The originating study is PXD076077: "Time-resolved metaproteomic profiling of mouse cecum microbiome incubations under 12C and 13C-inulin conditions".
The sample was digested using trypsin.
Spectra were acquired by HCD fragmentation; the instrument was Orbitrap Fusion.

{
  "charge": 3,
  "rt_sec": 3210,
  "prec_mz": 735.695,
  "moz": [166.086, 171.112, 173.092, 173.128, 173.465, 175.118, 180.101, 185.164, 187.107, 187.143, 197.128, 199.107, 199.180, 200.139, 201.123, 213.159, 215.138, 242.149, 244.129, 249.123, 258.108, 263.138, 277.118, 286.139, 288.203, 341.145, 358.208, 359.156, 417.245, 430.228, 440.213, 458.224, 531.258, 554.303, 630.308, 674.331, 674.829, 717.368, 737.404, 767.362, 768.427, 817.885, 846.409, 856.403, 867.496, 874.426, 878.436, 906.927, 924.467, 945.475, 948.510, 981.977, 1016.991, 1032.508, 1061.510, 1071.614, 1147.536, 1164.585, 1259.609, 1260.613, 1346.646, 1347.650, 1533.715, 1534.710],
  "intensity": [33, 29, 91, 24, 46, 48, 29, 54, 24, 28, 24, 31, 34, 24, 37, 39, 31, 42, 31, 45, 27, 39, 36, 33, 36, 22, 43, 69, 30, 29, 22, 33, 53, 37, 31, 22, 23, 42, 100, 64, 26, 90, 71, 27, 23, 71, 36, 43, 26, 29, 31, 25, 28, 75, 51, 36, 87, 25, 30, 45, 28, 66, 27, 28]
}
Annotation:
175.12  y1
288.20  y2
417.25  y3
554.30  y4
717.37  y5
846.41  y6
945.48  y7
1032.51  y8
1147.54  y9
1347.65  y11
674.33  y11 2+
1533.72  y13
767.36  y13 2+
817.89  y14 2+
874.43  y15 2+
1016.99  y18 2+
173.09  b2
244.13  b3
359.16  b4
458.22  b5
341.15  b4-H2O
440.21  b5-H2O
430.23  a5
173.13  internal SL-CO
185.16  internal VL-CO
187.11  internal SV
187.14  internal LT-CO
197.13  internal LT-H2O
201.12  internal SL
213.16  internal VL
215.14  internal LT
258.11  internal AAD
286.14  internal ADV
674.83  y11 2+ iso1
1534.71  y13 iso1
Possible peptides:
- TAADVLTGESLDSVEYHEIR - 0.99
Chemical formula: C94H149N25O36
Matched intensity: 58%
Bond coverage: 16 of 19
Observed mass: 2204.063 Da
Order not fixed by the main ion series: T1-A2, G8-E9, S10-L11